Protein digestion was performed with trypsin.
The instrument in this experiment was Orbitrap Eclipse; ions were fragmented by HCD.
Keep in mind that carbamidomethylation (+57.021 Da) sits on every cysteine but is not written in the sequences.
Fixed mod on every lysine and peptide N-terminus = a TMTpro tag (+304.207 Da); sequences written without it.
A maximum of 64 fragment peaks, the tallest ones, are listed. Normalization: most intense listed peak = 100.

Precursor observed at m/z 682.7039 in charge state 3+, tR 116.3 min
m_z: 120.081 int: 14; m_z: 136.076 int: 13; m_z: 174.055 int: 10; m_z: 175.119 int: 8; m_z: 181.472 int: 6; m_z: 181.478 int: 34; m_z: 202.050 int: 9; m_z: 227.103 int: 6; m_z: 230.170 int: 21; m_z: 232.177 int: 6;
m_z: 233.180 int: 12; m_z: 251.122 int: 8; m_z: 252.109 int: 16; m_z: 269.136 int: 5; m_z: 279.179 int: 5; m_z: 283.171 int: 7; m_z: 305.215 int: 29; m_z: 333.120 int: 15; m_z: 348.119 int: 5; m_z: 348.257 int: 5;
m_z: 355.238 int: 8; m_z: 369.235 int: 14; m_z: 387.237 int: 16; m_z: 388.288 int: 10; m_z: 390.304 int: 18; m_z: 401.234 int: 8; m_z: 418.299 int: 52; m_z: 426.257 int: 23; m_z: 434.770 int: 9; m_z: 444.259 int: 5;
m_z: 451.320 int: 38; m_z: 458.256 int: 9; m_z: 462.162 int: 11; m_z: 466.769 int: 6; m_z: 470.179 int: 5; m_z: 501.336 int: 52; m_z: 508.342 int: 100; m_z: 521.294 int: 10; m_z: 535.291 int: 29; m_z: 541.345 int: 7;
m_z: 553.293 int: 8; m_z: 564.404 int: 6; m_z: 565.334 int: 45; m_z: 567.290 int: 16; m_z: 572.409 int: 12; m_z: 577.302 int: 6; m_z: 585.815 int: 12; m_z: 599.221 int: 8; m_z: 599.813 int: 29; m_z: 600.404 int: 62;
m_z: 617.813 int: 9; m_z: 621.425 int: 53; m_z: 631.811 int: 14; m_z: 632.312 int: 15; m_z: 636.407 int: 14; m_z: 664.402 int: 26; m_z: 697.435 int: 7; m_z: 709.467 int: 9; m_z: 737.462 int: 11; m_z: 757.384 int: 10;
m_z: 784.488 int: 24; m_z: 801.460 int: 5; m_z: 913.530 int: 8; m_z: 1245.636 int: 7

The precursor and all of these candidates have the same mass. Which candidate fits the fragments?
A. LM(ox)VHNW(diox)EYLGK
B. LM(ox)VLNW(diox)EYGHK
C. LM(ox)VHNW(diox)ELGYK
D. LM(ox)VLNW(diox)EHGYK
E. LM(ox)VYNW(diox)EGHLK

A, which is LM(ox)VHNW(diox)EYLGK. Tally of matched b and y ions: 14 for A, 4 for B, 12 for C, 4 for D and 7 for E.

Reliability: 90%
Assigned peaks:
imm Y	136.076
int. HN	252.109
intact tag	305.215
int. NW(diox)	333.120
int. W(diox)E	348.119
a1+	390.304
b4++	401.234
b1+	418.299
y1+	451.320
b5++	458.256
int. NW(diox)E	462.162
int. HNW(diox)	470.179
b2-CH4SO+	501.336
y2+	508.342
b2+	565.334
b6++	567.290
int. HNW(diox)E	599.221
b3-CH4SO+	600.404
y3+	621.425
b7++	631.811
b7++ 13C	632.312
a3+	636.407
b3+	664.402
b4-CH4SO+	737.462
y4+	784.488
b4+	801.460
y5+	913.530
y7+	1245.636